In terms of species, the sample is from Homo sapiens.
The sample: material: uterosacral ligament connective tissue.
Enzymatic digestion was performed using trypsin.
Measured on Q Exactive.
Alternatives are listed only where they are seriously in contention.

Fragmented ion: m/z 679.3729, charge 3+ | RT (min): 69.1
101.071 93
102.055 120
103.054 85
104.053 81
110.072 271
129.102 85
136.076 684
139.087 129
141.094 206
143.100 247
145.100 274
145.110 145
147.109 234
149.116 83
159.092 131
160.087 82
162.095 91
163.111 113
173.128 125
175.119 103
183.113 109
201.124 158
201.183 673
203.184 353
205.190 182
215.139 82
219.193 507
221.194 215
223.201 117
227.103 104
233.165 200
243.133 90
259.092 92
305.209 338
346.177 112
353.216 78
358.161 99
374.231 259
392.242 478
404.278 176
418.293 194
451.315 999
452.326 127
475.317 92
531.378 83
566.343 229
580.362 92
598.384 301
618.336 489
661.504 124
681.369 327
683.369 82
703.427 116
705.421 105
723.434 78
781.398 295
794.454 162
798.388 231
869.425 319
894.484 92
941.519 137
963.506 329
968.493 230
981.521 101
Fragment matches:
451.32 → y1
598.38 → y2
392.24 → b1
798.39 → b4
869.43 → b5
968.49 → b6
358.16 → LED internal
101.07 → Imm-Q
102.06 → Imm-E
136.08 → Imm-Y
305.21 → cleaved tag
Putative peptide: [+304.2054]-SYQDAVLEDIFK[+304.2054] (probable, 95%)
Precursor mass error: -5.8 ppm
Matched intensity: 30%
Bond coverage: 6 of 11
Species: Homo sapiens
Measured neutral mass: 2035.097 Da
Order not shown by the fragments: Y2-D4, L7-I10
Probably mixed in: [+304.2054]-SPEYLSLFIDDK[+304.2054] [z=3] - y2 566.34, b3 618.34, y3 681.37, b4 781.40, y4 794.45, b5 894.48, y5 941.52